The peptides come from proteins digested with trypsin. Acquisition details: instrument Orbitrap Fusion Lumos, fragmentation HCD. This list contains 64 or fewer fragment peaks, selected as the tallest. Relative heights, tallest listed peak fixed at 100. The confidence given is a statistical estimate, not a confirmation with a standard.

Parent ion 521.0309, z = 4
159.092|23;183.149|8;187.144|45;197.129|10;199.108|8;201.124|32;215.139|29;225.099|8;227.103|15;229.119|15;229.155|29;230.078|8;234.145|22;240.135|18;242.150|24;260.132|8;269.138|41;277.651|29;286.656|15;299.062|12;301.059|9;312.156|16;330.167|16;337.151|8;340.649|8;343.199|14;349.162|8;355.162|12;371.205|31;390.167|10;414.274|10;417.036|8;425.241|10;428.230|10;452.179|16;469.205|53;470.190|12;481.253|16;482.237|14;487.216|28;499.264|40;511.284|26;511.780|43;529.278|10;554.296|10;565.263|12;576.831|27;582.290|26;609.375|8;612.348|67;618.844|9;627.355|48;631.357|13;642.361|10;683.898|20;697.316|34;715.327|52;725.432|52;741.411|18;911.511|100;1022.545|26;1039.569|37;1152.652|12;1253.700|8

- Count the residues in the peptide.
  17 amino acid residues.

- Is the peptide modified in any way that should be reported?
  Negative.

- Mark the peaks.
  m/z 234.145: y2 +SK
m/z 371.205: y3 +H
m/z 499.264: y4 +Q
m/z 612.348: y5 +I
m/z 725.432: y6 +L
m/z 911.511: y7 +W
m/z 1039.569: y8 +Q
m/z 1152.652: y9 +L
m/z 576.831: y9^2
m/z 1253.700: y10 +T
m/z 627.355: y10^2
m/z 683.898: y11^2 +I
m/z 741.411: y12^2 +D
m/z 487.216: b4
m/z 715.327: b6 +ID
m/z 481.253: y4-H2O
m/z 482.237: y4-NH3
m/z 1022.545: y8-NH3
m/z 511.284: y8-H2O^2
m/z 511.780: y8-NH3^2
m/z 618.844: y10-NH3^2
m/z 240.135: b2-H2O
m/z 355.162: b3-H2O
m/z 469.205: b4-H2O
m/z 470.190: b4-NH3
m/z 582.290: b5-H2O
m/z 697.316: b6-H2O
m/z 349.162: b6-H2O^2
m/z 187.144: internal IT-CO
m/z 197.129: internal IT-H2O
m/z 201.124: internal ID-CO
m/z 215.139: internal IT
m/z 225.099: internal HS
m/z 229.119: internal ID
m/z 230.078: internal DN
m/z 242.150: internal LQ
m/z 312.156: internal DIT-H2O
m/z 330.167: internal DIT
m/z 343.199: internal TLQ
m/z 428.230: internal LQW
m/z 529.278: internal TLQW
m/z 159.092: W immonium

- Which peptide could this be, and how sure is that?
  1. EKDNIDITLQWLIQHSK (confidence 0.99)

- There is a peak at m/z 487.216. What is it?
  The peak at m/z 487.216 belongs to b4, i.e. the first 4 residues (EKDN), charge 1+.